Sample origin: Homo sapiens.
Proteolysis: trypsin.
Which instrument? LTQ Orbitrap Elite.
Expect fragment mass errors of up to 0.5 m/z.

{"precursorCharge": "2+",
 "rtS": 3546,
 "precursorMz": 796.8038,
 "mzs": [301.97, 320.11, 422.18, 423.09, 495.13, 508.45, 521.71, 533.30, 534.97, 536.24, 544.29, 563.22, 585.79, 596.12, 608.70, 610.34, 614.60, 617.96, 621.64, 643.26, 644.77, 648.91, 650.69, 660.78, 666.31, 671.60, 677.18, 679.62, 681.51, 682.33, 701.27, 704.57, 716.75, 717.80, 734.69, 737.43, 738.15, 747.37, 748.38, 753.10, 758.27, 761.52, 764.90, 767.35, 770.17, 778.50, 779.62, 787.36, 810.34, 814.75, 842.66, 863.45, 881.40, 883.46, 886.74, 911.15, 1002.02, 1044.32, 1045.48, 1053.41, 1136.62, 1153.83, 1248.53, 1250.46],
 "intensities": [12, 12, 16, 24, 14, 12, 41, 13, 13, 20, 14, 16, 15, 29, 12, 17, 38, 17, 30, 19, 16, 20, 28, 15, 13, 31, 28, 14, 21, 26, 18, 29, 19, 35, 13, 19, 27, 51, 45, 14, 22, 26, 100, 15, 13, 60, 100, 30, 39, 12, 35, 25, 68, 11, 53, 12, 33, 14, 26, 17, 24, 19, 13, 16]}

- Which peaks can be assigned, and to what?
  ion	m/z
y3	422.18
y6	810.34
y7	881.40
y8	1044.32
y10	1248.53

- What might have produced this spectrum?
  {"TENGM(+15.99)YAC(+57.02)DLC(+57.02)DK": "almost certain"}

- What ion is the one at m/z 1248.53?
  m/z 1248.53 is y10: the last 10 residues (GMYACDLCDK), charge 1+.

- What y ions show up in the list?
  y3, y6, y7, y8 and y10.